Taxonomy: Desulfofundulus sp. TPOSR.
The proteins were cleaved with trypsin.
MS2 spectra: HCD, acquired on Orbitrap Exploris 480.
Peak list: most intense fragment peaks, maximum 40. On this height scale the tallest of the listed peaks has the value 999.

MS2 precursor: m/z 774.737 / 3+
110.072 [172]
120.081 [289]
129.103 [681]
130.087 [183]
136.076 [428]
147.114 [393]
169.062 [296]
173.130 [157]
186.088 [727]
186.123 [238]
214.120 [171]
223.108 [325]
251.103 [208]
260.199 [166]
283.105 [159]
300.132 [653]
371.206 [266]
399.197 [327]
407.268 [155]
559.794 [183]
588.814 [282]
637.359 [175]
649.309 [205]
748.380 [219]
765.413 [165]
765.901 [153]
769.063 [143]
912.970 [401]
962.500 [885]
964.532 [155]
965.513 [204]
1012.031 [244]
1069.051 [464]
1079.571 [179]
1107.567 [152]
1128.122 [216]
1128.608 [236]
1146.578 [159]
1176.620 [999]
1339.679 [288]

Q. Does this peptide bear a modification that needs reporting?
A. No, none to report.

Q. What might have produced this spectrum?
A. GQNVVGYKHYPDDVLTEFIK
Probability: 99%
Competing matches: none found

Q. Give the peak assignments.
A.
- 147.114: y1
- 260.199: y2
- 407.268: y3
- 637.359: y5
- 964.532: y8
- 1079.571: y9
- 1176.620: y10
- 588.814: y10++
- 1339.679: y11
- 912.970: y15++
- 962.500: y16++
- 1012.031: y17++
- 1069.051: y18++
- 186.088: b2
- 300.132: b3
- 399.197: b4
- 1146.578: b10
- 129.103: y1-H2O
- 130.087: y1-NH3
- 169.062: b2-NH3
- 283.105: b3-NH3
- 965.513: b9-H2O
- 371.206: a4
- 769.063: p-NH3+++
- 186.123: internal NV-CO
- 214.120: internal NV
- 110.072: immonium H
- 120.081: immonium F
- 136.076: immonium Y

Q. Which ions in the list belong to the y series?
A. y1, y2, y3, y5, y8, y9, y10, y11, y15, y16, y17 and y18.

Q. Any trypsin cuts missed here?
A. 1 altogether: after K8.

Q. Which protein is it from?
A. Oxaloacetate decarboxylase subunit alpha (GFC01_09040, A0A6N7IQR4, Desulfofundulus thermobenzoicus), residues 86 to 105 (other genes whose proteins hold it: 1).

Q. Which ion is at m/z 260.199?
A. Ion: y2. m/z: 260.199. Corresponds to the last 2 residues (IK), charge 1+.